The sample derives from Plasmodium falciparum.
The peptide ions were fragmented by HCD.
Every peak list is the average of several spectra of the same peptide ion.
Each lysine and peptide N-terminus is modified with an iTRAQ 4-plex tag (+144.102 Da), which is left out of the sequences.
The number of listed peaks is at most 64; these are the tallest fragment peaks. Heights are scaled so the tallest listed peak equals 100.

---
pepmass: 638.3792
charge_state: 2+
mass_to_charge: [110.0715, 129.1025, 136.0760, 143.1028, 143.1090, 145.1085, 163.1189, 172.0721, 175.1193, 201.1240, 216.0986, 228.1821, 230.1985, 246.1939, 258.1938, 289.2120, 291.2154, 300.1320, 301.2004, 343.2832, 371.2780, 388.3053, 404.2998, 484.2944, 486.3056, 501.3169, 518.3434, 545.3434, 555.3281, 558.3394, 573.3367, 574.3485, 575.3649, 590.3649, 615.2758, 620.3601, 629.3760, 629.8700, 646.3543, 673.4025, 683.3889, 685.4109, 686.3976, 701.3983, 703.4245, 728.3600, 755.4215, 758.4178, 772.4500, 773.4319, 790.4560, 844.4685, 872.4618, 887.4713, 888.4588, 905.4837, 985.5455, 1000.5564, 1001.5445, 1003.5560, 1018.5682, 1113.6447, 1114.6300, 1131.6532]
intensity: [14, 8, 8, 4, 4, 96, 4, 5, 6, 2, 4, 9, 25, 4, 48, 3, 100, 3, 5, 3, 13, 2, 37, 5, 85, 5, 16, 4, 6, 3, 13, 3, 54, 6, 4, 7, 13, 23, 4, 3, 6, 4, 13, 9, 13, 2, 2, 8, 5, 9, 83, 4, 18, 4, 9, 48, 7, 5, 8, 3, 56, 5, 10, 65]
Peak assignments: 291.2154 = y1 +K | 404.2998 = y2 +L | 518.3434 = y3 +N | 575.3649 = y4 +G | 703.4245 = y5 +Q | 790.4560 = y6 +S | 905.4837 = y7 +D | 1018.5682 = y8 +L | 258.1938 = b1 +L | 371.2780 = b2 +L | 486.3056 = b3 +D | 573.3367 = b4 +S | 701.3983 = b5 +Q | 758.4178 = b6 +G | 872.4618 = b7 +N | 985.5455 = b8 +L | 501.3169 = y3-17 | 558.3394 = y4-17 | 686.3976 = y5-17 | 772.4500 = y6-18 | 773.4319 = y6-17 | 887.4713 = y7-18 | 888.4588 = y7-17 | 1000.5564 = y8-18 | 1001.5445 = y8-17 | 555.3281 = b4-18 | 683.3889 = b5-18 | 230.1985 = a1 | 343.2832 = a2 | 545.3434 = a4 | 673.4025 = a5 | 844.4685 = a7 | 629.3760 = p-18^2 | 629.8700 = p-17^2 | 172.0721 = int(GN) | 216.0986 = int(SQ) | 300.1320 = int(QGN) | 145.1085 = cleaved tag | 574.3485 = b4 M+1
Match: LLDSQGNLK
ID confidence: 0.99
Monoisotopic mass: 1274.7438 Da | Share of listed intensity explained: 82% | Bonds covered: 8 of 8